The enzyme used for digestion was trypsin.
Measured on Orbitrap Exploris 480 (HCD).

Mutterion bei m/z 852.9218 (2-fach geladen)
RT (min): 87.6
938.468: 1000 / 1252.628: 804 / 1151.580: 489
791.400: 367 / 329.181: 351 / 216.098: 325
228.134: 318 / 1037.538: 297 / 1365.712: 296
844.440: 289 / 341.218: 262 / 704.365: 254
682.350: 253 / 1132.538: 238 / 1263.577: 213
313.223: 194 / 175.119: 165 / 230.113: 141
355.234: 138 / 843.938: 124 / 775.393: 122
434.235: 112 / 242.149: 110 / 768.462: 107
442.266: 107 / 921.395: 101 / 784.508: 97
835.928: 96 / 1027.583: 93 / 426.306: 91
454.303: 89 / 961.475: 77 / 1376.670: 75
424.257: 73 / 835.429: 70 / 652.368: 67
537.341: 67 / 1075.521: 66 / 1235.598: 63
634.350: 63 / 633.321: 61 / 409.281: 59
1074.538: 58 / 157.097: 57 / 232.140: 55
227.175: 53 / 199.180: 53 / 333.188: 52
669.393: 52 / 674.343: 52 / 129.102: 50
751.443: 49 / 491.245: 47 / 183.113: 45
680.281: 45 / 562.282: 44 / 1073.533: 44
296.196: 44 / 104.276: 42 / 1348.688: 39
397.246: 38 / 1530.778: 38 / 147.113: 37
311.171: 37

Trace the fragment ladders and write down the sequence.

With m/z 852.9218 and charge 2+, the precursor has a neutral mass of 1703.829 Da.

Reading the y ions from the C-terminus, with water plus a proton (19.018) as the start:
y1 147.113: +128.095 = K
y 491.245: +344.132 = an unread stretch
y 562.282: +71.037 = A
y 633.321: +71.039 = A
y 775.393: +142.072 = maybe A + A
y 961.475: +186.082 = W
y 1075.521: +114.046 = N
y 1132.538: +57.017 = G
y 1263.577: +131.039 = M
y 1376.670: +113.093 = L/I
Final y -> MH+: 328.17 = an unread stretch

From the N-terminus, the b series, with one proton (1.007) as its origin:
b2 216.098: +215.091 = a gap that may be N + T, or Q + S (this step gives no order)
b3 329.181: +113.083 = L/I
b4 442.266: +113.085 = L/I

Putting the steps together: <215.091>LLMGNW<142.072>AA<344.132>K. This is not a full sequence. Mass does not tell L from I, so L stands for either.

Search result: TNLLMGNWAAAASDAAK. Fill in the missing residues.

215.091 = TN (calculated 215.091)
142.072 = AA (calculated 142.074)
344.132 = SDAA (calculated 344.133)
The whole peptide comes to 1703.830 Da, against 1703.829 measured.

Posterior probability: 99%
Peak identities:
mz,ion
329.181,b3
216.098,b2
1132.538,y12
1263.577,y13
230.113,internal AAS
775.393,y9
442.266,b4
961.475,y10
1376.670,y14
424.257,b4-H2O
1075.521,y11
633.321,y7
129.102,y1-H2O
491.245,y5
562.282,y6
147.113,y1
311.171,b3-H2O
Likely co-fragmented peptide: VGALLTNVFSGNVTTGR, charge 2, m/z 853.47; its peaks: b2 157.097, y1 175.119, b3 228.134, y2 232.140, y3 333.188, b4 341.218, y4 434.235, b5 454.303, b7 669.393, y7 704.365, b8 768.462, y8 791.400, y9 938.468, y10 1037.538, y11 1151.580, y12 1252.628, y13 1365.712